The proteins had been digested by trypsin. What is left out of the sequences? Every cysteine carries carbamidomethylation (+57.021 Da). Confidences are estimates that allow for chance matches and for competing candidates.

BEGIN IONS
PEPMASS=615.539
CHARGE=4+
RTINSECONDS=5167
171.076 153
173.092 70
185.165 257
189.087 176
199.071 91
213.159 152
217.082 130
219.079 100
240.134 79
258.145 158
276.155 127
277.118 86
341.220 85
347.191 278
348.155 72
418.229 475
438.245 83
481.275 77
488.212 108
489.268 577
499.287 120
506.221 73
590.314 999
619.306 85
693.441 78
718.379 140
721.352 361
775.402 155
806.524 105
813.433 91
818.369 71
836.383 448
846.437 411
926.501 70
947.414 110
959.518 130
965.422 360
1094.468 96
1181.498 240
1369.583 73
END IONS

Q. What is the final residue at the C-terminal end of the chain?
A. It is lysine (K).

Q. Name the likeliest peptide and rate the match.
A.
1. VLQSAFEALMSTSEEDMTAAAEK (99%)

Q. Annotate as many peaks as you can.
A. internal ST-H2O at 171.076, internal TA at 173.092, a2 at 185.165, internal ST at 189.087, internal SE-H2O at 199.071, b2 at 213.159, internal SE at 217.082, internal MS at 219.079, y2-H2O at 258.145, y2 at 276.155, internal FE at 277.118, b3 at 341.220, y3 at 347.191, internal AFE at 348.155, y4 at 418.229, b5-H2O at 481.275, y5 at 489.268, b5 at 499.287, y6 at 590.314, y7 at 721.352, b7 at 775.402, y8-H2O at 818.369, y8 at 836.383, b8 at 846.437, y9-H2O at 947.414, b9 at 959.518, y9 at 965.422, y10 at 1094.468, y11 at 1181.498, y13 at 1369.583

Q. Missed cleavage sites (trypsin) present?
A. Missed cleavages: none.